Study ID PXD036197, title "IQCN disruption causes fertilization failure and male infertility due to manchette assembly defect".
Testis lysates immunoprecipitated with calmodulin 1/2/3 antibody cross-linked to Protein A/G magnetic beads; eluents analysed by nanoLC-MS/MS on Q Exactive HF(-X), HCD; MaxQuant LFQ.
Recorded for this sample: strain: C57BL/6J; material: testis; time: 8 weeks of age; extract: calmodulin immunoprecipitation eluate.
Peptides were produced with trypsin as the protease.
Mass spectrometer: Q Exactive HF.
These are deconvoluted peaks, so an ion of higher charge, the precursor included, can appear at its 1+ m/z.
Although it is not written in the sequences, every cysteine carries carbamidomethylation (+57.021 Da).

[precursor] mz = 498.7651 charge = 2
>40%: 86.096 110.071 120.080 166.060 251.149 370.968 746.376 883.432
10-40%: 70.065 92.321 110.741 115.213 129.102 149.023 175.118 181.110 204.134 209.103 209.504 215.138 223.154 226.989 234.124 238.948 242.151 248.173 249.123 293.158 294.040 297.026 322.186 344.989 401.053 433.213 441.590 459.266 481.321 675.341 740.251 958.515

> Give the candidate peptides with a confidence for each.
IHASEGINR (high, 99%)

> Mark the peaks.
[(86.096, "L/I immonium"), (110.071, "H immonium"), (175.118, "y1"), (223.154, "a2"), (251.149, "b2"), (322.186, "b3"), (433.213, "y8-H2O++"), (459.266, "y4"), (675.341, "y6"), (746.376, "y7"), (883.432, "y8")]

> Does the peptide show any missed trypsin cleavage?
Missed cleavages: none.

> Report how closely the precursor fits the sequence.
From the calculated m/z, 498.7647, an error of +0.8 ppm follows.